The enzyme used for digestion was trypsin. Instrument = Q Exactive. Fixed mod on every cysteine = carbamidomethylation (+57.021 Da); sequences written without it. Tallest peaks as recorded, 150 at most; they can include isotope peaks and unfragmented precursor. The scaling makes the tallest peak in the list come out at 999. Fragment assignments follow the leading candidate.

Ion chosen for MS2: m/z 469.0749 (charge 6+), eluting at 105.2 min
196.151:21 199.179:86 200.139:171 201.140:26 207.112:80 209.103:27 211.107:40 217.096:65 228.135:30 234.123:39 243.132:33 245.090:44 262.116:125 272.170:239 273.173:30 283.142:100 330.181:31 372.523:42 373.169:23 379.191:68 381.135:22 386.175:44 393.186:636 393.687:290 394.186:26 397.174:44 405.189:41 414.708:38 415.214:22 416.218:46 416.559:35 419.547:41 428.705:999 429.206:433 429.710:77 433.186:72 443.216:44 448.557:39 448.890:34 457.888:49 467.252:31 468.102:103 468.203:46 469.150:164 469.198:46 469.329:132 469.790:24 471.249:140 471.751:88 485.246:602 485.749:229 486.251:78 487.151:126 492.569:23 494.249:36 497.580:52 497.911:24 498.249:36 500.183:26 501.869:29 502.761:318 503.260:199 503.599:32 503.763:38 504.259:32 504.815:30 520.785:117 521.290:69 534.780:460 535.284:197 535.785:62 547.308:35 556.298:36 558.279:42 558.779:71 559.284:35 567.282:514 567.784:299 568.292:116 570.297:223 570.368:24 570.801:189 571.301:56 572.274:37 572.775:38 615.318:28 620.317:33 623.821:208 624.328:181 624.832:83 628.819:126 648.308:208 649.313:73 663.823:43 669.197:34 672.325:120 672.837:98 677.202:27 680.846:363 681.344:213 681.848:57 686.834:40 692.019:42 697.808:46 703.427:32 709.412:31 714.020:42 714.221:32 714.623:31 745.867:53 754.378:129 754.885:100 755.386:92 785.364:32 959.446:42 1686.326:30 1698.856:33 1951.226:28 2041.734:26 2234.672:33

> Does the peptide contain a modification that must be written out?
No, there is none to report.

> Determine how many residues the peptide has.
22 residues long.

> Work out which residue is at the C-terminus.
It is arginine (R).

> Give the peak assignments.
502.761: y7²⁺
567.282: y8²⁺
623.821: y9²⁺
416.218: y9³⁺
680.846: y10²⁺
754.378: y11²⁺
386.175: b3
648.308: b5
785.364: b6
393.186: b6²⁺
428.705: b7²⁺
485.246: b8²⁺
534.780: b9²⁺
570.297: b10²⁺
494.249: y7-NH3²⁺
558.279: y8-H2O²⁺
745.867: y11-NH3²⁺
200.139: int. NI-CO
209.103: int. HA
228.135: int. NI
234.123: int. FN-CO
243.132: int. IE
262.116: int. FN
201.140: int. NI-CO 13C
393.687: b6²⁺ 13C
394.186: b6²⁺ 13C2
429.206: b7²⁺ 13C
429.710: b7²⁺ 13C2
485.749: b8²⁺ 13C
486.251: b8²⁺ 13C2
503.260: y7²⁺ 13C
503.763: y7²⁺ 13C2
535.284: b9²⁺ 13C
535.785: b9²⁺ 13C2
567.784: y8²⁺ 13C
570.801: b10²⁺ 13C
571.301: b10²⁺ 13C2
624.328: y9²⁺ 13C
624.832: y9²⁺ 13C2
649.313: b5 13C
681.344: y10²⁺ 13C
681.848: y10²⁺ 13C2
754.885: y11²⁺ 13C
755.386: y11²⁺ 13C2

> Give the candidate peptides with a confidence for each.
RNDYVHALVAYFNIEFTRCHKR
Conf.: secure

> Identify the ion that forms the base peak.
m/z 428.705 is b7²⁺: the first 7 residues (RNDYVHA), charge 2+.

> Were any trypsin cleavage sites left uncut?
Missed after R1, R18 and K21; count 3.